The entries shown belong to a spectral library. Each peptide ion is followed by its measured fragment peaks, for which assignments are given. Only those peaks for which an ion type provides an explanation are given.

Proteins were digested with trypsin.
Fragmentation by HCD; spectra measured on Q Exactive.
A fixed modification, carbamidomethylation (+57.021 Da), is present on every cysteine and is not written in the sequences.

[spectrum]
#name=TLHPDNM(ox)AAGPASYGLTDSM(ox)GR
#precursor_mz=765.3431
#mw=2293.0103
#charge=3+
peak	m/z	norm. int. (%)	Annotation
1	169.0969	16	internal PA
2	226.1182	21	internal AGP
3	238.1181	26	internal PAS-H2O
4	256.1286	17	internal PAS
5	308.1233	10	internal SYG
6	313.1501	11	internal GPAS
7	352.1972	34	b3+
8	402.2088	39	y4-CH4SO+
9	413.1810	36	b7++
10	448.6994	16	b8++
11	466.2074	38	y4+
12	512.7289	11	b10++
13	517.2366	22	y5-CH4SO+
14	561.2560	10	b11++
15	581.2343	34	y5+
16	618.2834	50	y6-CH4SO+
17	678.3201	18	b6+
18	682.2813	76	y6+
19	731.3669	20	y7-CH4SO+
20	788.3883	86	y8-CH4SO+
21	795.3650	26	y7+
22	825.3544	19	b7+
23	852.3863	100	y8+
24	896.3920	25	b8+
25	903.4299	12	b9-CH4SO+
26	951.4523	30	y9-CH4SO+
27	960.4533	14	b10-CH4SO+
28	967.4288	47	b9+
29	1015.4501	33	y9+
30	1024.4502	80	b10+
31	1038.4836	33	y10-CH4SO+
32	1102.4811	33	y10+
33	1261.5642	12	b13-H2O+
34	1263.5928	16	y13-CH4SO+
35	1327.5945	10	y13+
Certainty: confident, 99%

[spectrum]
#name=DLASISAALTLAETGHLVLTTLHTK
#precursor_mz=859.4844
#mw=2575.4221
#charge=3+
peak	m/z	norm. int. (%)	Annotation
1	185.1282	9	internal LA
2	201.1231	100	a2+
3	229.1180	76	b2+
4	230.1118	10	internal SAA
5	300.1549	28	b3+
6	369.1763	46	b4-H2O+
7	385.2196	14	y3+
8	387.1867	16	b4+
9	482.2608	12	b5-H2O+
10	700.3976	9	y6+
11	813.4822	13	y7+
12	817.4687	8	y15++
13	867.9907	9	y16++
14	868.4905	12	y16++ M+1
15	912.5513	11	y8+
16	924.5323	8	y17++
17	960.0533	9	y18++
18	960.5549	12	y18++ M+1
19	995.5673	9	y19++
20	1039.0861	21	y20++
21	1039.5870	30	y20++ M+1
22	1162.6968	7	y10+
23	1219.7142	12	y11+
24	1320.7584	15	y12+
25	1449.8037	13	y13+
26	1520.8451	15	y14+
27	1521.8458	16	y14+ M+1
28	1633.9301	8	y15+
29	1734.9717	7	y16+
Certainty: confident, 99%